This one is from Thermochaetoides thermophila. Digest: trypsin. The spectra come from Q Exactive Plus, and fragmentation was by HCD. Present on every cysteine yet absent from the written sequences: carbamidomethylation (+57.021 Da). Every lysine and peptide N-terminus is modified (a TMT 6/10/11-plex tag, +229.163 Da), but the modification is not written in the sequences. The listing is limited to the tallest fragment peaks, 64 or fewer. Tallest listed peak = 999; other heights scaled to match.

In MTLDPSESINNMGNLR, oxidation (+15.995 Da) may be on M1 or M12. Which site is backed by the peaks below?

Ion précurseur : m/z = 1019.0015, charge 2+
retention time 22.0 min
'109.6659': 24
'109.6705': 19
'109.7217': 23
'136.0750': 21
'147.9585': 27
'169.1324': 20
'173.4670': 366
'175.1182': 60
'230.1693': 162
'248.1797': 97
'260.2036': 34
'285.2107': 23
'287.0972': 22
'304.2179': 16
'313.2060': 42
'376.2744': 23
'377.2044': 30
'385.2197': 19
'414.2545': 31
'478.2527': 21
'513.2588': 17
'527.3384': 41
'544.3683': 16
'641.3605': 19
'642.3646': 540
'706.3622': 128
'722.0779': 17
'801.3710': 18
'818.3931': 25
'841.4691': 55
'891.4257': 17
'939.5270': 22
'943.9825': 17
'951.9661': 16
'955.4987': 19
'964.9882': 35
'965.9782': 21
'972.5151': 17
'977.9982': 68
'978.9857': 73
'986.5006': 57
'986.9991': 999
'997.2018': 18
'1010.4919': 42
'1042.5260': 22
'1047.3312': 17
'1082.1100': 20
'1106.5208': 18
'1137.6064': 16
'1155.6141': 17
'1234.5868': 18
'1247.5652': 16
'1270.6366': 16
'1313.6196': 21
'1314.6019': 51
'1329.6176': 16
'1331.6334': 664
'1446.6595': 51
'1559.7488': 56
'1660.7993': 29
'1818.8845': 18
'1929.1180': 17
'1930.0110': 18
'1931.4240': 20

The signal assigned to b(4) at 706.3622, y(12) at 1331.6334 and y(14) at 1559.7488 is compatible with M1 and not with M12. The modification is on M1: M(ox)TLDPSESINNMGNLR.

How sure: very high, 99%
Matched peaks: y(1) 175.1182, tag ion 230.1693, b(1) 377.2044, y(3)-NH3 385.2197, b(2)-CH4SO 414.2545, b(2) 478.2527, b(3)-CH4SO 527.3384, b(4)-CH4SO 642.3646, b(4) 706.3622, y(7)-NH3 801.3710, y(7) 818.3931, precursor-CH4SO++ 986.9991, precursor-NH3++ 1010.4919, b(8)-CH4SO 1042.5260, b(8) 1106.5208, b(9)-CH4SO 1155.6141, y(11) 1234.5868, y(12)-H2O 1313.6196, y(12)-NH3 1314.6019, y(12) 1331.6334, y(13) 1446.6595, y(14) 1559.7488, y(15) 1660.7993